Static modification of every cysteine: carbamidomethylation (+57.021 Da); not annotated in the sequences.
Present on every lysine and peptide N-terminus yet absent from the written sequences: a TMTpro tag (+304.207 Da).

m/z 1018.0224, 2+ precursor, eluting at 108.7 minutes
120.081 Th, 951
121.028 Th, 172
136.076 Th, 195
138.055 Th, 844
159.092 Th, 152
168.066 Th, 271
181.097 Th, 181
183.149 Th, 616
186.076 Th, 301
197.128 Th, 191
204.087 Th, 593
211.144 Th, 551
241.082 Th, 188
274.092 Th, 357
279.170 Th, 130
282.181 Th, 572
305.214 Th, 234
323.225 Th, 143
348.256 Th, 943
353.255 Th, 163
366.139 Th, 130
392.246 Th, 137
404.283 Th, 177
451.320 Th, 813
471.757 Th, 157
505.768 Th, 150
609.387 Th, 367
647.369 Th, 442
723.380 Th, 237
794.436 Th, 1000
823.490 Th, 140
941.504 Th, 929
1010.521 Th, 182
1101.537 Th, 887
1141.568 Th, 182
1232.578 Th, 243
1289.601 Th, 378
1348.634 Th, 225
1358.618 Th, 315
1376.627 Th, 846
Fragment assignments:
279.170 → y2
404.283 → b1
647.369 → b3
794.436 → b4
941.504 → b5
1101.537 → b6
1232.578 → b7
1289.601 → b8
1376.627 → b9
1358.618 → b9-18
1348.634 → a9
183.149 → int PL-28
211.144 → int PL
282.181 → int PLA
120.081 → immonium F
305.214 → tag ion
First choice: VENFFCMGSPLAVFL
Estimated probability: 0.99
Runners-up: none found
PTMs: only the fixed ones | Elemental formula: C89[13C]7H144N18[15N]2O24S2 | Calculated mass: 2034.0279 Da | Explained intensity: 54% | Bond coverage: 9 of 14 | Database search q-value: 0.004 | Protein: DDHD domain containing 1 (Ddhd1, A0A8I5ZSB2) | Termini: one end was not made by the enzyme

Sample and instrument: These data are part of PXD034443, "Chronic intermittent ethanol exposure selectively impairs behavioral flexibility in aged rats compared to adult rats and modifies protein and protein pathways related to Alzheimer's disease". Taxon: Rattus norvegicus. Conditions of this sample: material: hippocampus; time: young adult (8 weeks old at start); tmt mix: ethanol gavage and water gavage rats; fraction: 21. Protease: trypsin. Which instrument? Q Exactive HF.